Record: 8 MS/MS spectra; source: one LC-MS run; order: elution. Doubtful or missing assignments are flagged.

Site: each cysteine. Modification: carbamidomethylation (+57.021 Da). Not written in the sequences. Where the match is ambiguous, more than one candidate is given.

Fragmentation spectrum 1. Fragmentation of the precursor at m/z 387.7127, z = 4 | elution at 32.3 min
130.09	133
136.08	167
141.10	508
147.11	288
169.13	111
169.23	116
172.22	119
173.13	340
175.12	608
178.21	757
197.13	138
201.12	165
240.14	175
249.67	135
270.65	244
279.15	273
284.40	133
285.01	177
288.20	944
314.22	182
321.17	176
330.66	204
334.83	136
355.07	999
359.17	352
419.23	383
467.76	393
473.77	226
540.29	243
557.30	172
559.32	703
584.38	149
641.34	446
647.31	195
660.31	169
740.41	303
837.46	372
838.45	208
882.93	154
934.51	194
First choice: K(+114.04)KQDPPVTHDLR
Match confidence: moderate, 70%
Other contenders: KK(+114.04)QDPPVTHDLR (very weak, 30%)
Source protein: DnaJ homolog subfamily B member 1 (DNAJB1, P25685); Neutral mass: 1546.822 Da
Peak identities under the best match:
| m/z | ion |
|---|---|
| 175.12 | y_1 |
| 270.65 | y_4++ |
| 288.20 | y_2 |
| 321.17 | y_5++ |
| 419.23 | y_7++ |
| 467.76 | y_8++ |
| 540.29 | y_4 |
| 641.34 | y_5 |
| 647.31 | int PPVTHD |
| 740.41 | y_6 |
| 837.46 | y_7 |
| 934.51 | y_8 |

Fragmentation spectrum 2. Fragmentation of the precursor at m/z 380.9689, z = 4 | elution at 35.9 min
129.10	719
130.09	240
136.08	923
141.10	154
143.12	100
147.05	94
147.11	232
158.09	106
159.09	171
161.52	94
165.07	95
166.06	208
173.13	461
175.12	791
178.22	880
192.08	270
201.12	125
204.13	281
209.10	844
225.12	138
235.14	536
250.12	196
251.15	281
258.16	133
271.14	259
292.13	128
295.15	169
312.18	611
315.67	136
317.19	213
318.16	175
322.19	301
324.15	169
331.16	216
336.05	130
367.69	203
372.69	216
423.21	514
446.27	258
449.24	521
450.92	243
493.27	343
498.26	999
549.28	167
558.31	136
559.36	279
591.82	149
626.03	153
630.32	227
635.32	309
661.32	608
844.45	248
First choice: LAHLK(+114.04)TIHTSTGK
Match confidence: strong, 90%
Mods: a diglycine remnant of ubiquitin on K5; Formula: C66H113N21O20; Calculated mass: 1519.8471 Da; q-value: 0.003; Source protein: Delta(14)-sterol reductase LBR (LBR, Q14739); Neutral mass: 1519.846 Da
Peak identities:
| m/z | ion |
|---|---|
| 129.10 | y_1-H2O |
| 130.09 | y_1-NH3 |
| 147.11 | y_1 |
| 204.13 | y_2 |
| 315.67 | y_6++ |
| 322.19 | b_3 |
| 446.27 | b_7++ |
| 493.27 | y_5 |
| 591.82 | y_10-NH3++ |
| 630.32 | y_6 |
| 844.45 | y_8 |

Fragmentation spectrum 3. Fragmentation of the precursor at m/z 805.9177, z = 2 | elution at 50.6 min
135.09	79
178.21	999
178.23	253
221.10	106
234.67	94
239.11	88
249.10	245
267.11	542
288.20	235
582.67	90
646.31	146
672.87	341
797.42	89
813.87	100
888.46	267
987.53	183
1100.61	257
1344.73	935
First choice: EHPFLVK(+114.04)GGEDLR
Match confidence: very strong, 99%
Mods: a diglycine remnant of ubiquitin on K7; Formula: C71H111N21O22; Calculated mass: 1609.8213 Da; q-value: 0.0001; Source protein: DNA-dependent protein kinase catalytic subunit (PRKDC, P78527); Neutral mass: 1609.821 Da
Peak identities:
| m/z | ion |
|---|---|
| 239.11 | a_2 |
| 249.10 | b_2-H2O |
| 267.11 | b_2 |
| 288.20 | y_2 |
| 646.31 | y_6 |
| 672.87 | y_11++ |
| 797.42 | parent-NH3++ |
| 888.46 | y_7 |
| 987.53 | y_8 |
| 1100.61 | y_9 |
| 1344.73 | y_11 |

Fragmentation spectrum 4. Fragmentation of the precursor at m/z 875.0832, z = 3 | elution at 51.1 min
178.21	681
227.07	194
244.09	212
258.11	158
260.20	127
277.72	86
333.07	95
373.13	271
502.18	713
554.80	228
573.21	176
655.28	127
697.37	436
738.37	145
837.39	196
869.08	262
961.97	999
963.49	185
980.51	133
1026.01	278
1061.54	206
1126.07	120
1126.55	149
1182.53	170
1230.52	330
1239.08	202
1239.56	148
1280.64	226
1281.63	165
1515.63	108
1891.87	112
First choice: (+42.01)-SDQEAKPSTEDLGDKK(+114.04)EGEYIK
Match confidence: strong, 85%
Other contenders: (+42.01)-SDQEAKPSTEDLGDK(+114.04)KEGEYIK (very weak, 15%)
Mods: acetylation on the N-terminus and a diglycine remnant of ubiquitin on K16; Formula: C110H175N29O45; Calculated mass: 2622.2297 Da; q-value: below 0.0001; Source protein: Small ubiquitin-related modifier 1 (SUMO1, P63165); Neutral mass: 2622.228 Da
Peak identities under the best match:
| m/z | ion |
|---|---|
| 227.07 | b_2-H2O |
| 244.09 | int DQ |
| 258.11 | int QE |
| 260.20 | y_2 |
| 373.13 | b_3 |
| 502.18 | b_4 |
| 554.80 | y_8++ |
| 573.21 | b_5 |
| 697.37 | y_11++ |
| 738.37 | y_6 |
| 869.08 | parent-H2O+++ |
| 961.97 | y_16++ |
| 963.49 | y_7-NH3 |
| 980.51 | y_7 |
| 1026.01 | y_17++ |
| 1061.54 | y_18++ |
| 1126.07 | y_19++ |
| 1182.53 | b_20++ |
| 1230.52 | b_11 |
| 1239.08 | b_21++ |
| 1280.64 | y_10 |
| 1515.63 | b_14 |

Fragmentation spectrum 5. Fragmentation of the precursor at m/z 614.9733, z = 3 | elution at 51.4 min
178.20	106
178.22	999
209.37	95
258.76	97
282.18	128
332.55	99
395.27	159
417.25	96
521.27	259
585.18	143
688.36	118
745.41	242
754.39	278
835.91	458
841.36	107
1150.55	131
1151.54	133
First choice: ATYDKLCK(+114.04)EVPNYK
Match confidence: moderate, 70%
Other contenders: ATYDK(+114.04)LCKEVPNYK (very weak, 20%)
Source protein: Small ribosomal subunit protein eS25 (RPS25, P62851); Neutral mass: 1841.898 Da
Peak identities under the best match:
| m/z | ion |
|---|---|
| 521.27 | y_4 |
| 688.36 | y_10-NH3++ |
| 754.39 | y_11++ |
| 835.91 | y_12++ |
| 1151.54 | y_8 |

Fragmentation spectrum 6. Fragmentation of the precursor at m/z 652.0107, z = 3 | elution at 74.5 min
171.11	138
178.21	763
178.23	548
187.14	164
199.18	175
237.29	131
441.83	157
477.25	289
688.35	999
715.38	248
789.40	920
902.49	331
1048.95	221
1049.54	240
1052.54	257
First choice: LGTVYEK(+114.04)FITPEDLSK
Match confidence: strong, 90%
Mods: a diglycine remnant of ubiquitin on K7; Formula: C89H140N20O29; Calculated mass: 1953.0095 Da; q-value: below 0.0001; Source protein: Heat shock 70 kDa protein 4L (HSPA4L, O95757); Neutral mass: 1953.010 Da
Peak identities:
| m/z | ion |
|---|---|
| 171.11 | b_2 |
| 688.35 | y_6 |
| 789.40 | y_7 |
| 902.49 | y_8 |
| 1049.54 | y_9 |
| 1052.54 | b_8 |

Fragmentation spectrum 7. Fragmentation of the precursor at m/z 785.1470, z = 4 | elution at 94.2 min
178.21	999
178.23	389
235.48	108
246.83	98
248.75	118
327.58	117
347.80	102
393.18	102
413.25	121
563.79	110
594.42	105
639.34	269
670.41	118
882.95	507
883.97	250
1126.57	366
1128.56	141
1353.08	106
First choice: LQSWEETWSLIPEK(+114.04)GLPEDDPDIVVK
Match confidence: weak, 60%
Other contenders: none of these (weak, 40%)
Neutral mass: 3136.559 Da
Peak identities:
| m/z | ion |
|---|---|
| 563.79 | y_10++ |
| 639.34 | int PEK(+114.04)GL |
| 670.41 | y_6 |
| 882.95 | y_15++ |
| 1126.57 | y_10 |

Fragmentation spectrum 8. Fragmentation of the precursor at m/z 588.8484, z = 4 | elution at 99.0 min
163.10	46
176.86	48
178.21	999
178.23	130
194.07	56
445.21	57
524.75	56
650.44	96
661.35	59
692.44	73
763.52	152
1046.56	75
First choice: LRPLGLLVAMK(+114.04)ESLLLSEQK
Match confidence: weak, 55%
Other contenders: none of these (weak, 45%)
Neutral mass: 2351.364 Da
Peak identities:
| m/z | ion |
|---|---|
| 650.44 | b_6 |
| 763.52 | b_7 |
| 1046.56 | y_9 |

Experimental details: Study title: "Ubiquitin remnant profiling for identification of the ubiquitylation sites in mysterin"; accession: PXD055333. Taxon: Homo sapiens. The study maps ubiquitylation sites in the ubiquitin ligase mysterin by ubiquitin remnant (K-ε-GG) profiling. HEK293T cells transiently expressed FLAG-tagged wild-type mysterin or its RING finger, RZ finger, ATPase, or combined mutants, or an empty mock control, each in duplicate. Conditions of this sample: strain: HEK293T; material: cells; genotype: mysterin RING finger mutant (H4014N) overexpression; extract: K-ε-GG ubiquitin remnant peptide enrichment. The enzyme used for digestion was trypsin. Measured on Orbitrap Fusion Lumos (HCD).